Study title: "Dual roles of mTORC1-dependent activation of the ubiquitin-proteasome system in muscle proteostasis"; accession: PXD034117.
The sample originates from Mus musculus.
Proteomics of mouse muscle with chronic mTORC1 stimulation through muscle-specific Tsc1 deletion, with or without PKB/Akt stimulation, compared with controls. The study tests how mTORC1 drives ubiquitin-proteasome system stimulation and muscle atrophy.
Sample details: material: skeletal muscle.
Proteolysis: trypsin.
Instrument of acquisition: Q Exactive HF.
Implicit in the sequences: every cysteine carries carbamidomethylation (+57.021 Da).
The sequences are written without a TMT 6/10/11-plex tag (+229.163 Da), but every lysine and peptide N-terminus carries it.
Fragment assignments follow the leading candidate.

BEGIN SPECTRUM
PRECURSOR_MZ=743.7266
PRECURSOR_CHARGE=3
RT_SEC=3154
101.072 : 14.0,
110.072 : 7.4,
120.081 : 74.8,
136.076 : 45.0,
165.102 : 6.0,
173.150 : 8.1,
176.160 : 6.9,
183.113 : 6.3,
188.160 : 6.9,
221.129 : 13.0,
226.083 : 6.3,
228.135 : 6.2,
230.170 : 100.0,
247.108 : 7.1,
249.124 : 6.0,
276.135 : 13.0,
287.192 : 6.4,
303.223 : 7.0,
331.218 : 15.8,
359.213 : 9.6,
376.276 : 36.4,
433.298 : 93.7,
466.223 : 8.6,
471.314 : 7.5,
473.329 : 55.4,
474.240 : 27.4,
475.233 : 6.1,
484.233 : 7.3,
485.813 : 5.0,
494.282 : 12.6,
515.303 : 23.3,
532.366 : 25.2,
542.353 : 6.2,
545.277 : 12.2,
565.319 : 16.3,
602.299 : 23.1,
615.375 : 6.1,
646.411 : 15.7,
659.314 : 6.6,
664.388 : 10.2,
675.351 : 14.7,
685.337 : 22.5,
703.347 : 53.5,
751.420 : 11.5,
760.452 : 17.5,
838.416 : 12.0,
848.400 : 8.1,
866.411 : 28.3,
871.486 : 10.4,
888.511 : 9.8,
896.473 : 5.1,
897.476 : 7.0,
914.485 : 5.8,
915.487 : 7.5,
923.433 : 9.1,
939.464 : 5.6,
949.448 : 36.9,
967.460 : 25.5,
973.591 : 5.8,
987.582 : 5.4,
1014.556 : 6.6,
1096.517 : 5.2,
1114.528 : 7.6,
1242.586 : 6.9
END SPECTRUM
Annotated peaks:
y(1) 376.276
y(2) 433.298
y(3) 532.366
y(4) 646.411
y(5) 760.452
y(6) 888.511
y(7) 987.582
b(1) 359.213
b(2) 474.240
b(3) 545.277
b(4) 602.299
b(5) 703.347
b(6) 866.411
b(7) 967.460
b(8) 1114.528
b(9) 1242.586
y(6)-NH3 871.486
b(5)-H2O 685.337
b(6)-H2O 848.400
b(7)-H2O 949.448
b(8)-H2O 1096.517
a(1) 331.218
a(5) 675.351
a(6) 838.416
a(7) 939.464
int TF-CO 221.129
int QV 228.135
int TF 249.124
int FQ 276.135
imm Q 101.072
imm F 120.081
imm Y 136.076
tag ion 230.170
Top candidate: EDAGTYTFQVQNNVGK (near certain)
Modifications: only the fixed ones; Molecular formula: C92[13C]8H155N23[15N]2O32; Calculated mass: 2228.1479 Da; Bonds covered: 15 of 15; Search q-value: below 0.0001; Source protein: Titin (Ttn, A2ASS6); Protein positions: 6657-6672; Taxon: Mus musculus; Neutral mass: 2228.158 Da